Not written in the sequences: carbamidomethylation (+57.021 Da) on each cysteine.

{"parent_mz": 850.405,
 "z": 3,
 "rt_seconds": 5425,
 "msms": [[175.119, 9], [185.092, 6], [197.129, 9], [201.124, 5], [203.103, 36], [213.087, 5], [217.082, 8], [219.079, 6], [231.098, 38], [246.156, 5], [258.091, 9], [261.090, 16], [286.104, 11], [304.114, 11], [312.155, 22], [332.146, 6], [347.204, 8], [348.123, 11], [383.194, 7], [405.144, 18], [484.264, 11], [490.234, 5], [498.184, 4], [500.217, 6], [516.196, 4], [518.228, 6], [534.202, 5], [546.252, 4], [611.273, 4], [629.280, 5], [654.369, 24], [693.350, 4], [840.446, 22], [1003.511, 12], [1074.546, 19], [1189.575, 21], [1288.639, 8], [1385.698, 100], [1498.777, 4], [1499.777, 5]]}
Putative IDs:
1) TETDSLGSMEIPVDAYWGIHTAR 0.99
Modified residues: none
Chemical formula: C111H169N29O38S
Matched intensity: 92%
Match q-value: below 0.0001
Fragment annotation:
ion	m/z
y_1	175.119
y_2	246.156
y_3	347.204
y_4	484.264
y_6	654.369
y_7	840.446
y_8	1003.511
y_9	1074.546
y_10	1189.575
y_11	1288.639
y_12	1385.698
y_12++	693.350
y_13	1498.777
b_2	231.098
b_3	332.146
b_5	534.202
b_2-H2O	213.087
b_5-H2O	516.196
b_6-H2O	629.280
a_2	203.103
internal PV	197.129
internal SL	201.124
internal TD	217.082
internal SM	219.079
internal ME	261.090
internal TDS-H2O	286.104
internal TDS	304.114
internal PVD	312.155
internal SME	348.123
internal PVDA	383.194
internal GSME	405.144
internal PVDAY	546.252
y_13 isotope	1499.777

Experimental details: Origin (species): Microbacterium sp. Conditions of this sample: strain: HG3. The proteins underwent trypsin digestion. Measured on Q Exactive HF.